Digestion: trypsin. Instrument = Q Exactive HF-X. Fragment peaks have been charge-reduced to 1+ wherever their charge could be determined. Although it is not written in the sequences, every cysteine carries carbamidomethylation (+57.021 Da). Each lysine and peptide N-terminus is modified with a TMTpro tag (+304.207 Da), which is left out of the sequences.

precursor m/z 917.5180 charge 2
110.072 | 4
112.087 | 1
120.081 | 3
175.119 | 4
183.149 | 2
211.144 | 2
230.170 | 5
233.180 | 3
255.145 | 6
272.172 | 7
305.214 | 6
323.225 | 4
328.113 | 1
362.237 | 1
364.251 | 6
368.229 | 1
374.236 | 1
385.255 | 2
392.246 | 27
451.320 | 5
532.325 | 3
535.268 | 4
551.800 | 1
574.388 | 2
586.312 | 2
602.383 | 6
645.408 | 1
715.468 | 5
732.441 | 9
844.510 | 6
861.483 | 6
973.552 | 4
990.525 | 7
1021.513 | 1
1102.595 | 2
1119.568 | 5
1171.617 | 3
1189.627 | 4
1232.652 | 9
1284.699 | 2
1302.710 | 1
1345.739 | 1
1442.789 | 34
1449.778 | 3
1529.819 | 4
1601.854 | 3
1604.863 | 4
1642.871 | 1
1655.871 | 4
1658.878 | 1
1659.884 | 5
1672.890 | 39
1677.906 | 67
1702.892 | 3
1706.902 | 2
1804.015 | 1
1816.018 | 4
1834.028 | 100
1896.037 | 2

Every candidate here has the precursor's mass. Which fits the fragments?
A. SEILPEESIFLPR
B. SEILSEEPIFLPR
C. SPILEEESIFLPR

C (SPILEEESIFLPR). The matched b and y ions number 17 for A, 11 for B and 21 for C.

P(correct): 0.99
Peak identities:
- 175.119: y1 +R
- 272.172: y2 +P
- 385.255: y3 +L
- 532.325: y4 +F
- 645.408: y5 +I
- 732.441: y6 +S
- 861.483: y7 +E
- 990.525: y8 +E
- 1119.568: y9 +E
- 1232.652: y10 +L
- 1345.739: y11 +I
- 1442.789: y12 +P
- 392.246: b1 +S
- 602.383: b3 +PI
- 715.468: b4 +L
- 844.510: b5 +E
- 973.552: b6 +E
- 1102.595: b7 +E
- 1189.627: b8 +S
- 1302.710: b9 +I
- 1449.778: b10 +F
- 255.145: y2-NH3
- 368.229: y3-NH3
- 1171.617: b8-H2O
- 1284.699: b9-H2O
- 364.251: a1
- 574.388: a3
- 1834.028: parent
- 112.087: immonium R-NH3
- 120.081: immonium F
- 305.214: tag ion